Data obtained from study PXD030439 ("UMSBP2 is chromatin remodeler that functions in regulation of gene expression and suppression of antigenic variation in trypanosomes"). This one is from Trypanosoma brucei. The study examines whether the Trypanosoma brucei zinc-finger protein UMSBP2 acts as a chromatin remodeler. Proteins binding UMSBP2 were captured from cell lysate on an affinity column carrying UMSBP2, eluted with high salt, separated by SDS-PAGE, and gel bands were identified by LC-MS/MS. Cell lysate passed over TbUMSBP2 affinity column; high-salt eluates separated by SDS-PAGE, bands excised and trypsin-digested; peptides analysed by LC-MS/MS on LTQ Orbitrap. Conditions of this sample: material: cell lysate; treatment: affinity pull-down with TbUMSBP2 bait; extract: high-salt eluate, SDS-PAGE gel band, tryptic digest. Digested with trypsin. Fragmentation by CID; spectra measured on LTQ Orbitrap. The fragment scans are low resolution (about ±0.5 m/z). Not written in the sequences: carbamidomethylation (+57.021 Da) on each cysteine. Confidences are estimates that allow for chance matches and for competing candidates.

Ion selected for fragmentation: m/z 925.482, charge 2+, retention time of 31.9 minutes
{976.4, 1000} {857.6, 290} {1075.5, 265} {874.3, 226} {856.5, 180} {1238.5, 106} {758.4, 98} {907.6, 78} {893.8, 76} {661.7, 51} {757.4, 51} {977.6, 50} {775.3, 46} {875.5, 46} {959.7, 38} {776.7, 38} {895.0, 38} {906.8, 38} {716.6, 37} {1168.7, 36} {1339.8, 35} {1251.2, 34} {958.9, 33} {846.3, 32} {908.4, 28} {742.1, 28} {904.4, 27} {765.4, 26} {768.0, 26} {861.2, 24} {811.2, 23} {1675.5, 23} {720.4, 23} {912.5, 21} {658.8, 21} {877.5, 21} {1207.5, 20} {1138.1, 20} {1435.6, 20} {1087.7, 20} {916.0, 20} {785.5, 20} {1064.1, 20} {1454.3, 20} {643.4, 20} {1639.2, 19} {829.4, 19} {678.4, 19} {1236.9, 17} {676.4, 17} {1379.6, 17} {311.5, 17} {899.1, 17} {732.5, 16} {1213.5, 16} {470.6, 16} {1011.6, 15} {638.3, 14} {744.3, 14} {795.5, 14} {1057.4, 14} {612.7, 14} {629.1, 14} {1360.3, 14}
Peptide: LALVNTYVPNSGM(+15.99)DLAR
ID confidence: very strong
Modified residues: oxidation on M13; Monoisotopic mass: 1848.9404 Da; Species: Trypanosoma brucei; Observed mass: 1848.949 Da; Order not shown by the fragments: L1-N5, P9-N10, S11-R17
Interpreted peaks: y7 (765.4); y9 (976.4); y10 (1075.5); y11 (1238.5); y12 (1339.8); b7 (775.3); b8 (874.3); y8-H2O (861.2); y13-H2O (1435.6); b7-H2O (757.4); b7-NH3 (758.4); b8-H2O (856.5); b8-NH3 (857.6); y9 iso1 (977.6)